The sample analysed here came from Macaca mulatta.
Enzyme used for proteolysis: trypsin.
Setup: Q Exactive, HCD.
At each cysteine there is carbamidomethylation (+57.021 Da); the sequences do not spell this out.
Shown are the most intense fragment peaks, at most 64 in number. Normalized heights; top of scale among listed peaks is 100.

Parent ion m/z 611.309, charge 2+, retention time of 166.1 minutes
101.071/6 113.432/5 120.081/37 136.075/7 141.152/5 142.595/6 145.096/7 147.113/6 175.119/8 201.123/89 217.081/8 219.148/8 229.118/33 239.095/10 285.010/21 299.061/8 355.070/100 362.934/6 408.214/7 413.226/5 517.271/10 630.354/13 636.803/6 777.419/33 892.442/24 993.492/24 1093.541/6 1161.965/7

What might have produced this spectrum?
DLTDFLENVR, firm, 99%

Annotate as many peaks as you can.
ion	m/z
y1	175.12
y4	517.27
y5	630.35
y6	777.42
y7	892.44
y8	993.49
b2	229.12
a2	201.12
internal-TD	217.08
F immonium	120.08

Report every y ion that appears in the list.
y1, y4, y5, y6, y7 and y8.

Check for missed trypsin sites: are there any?
None.

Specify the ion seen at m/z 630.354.
m/z 630.354, ion y5, the last 5 residues (LENVR), charge 1+.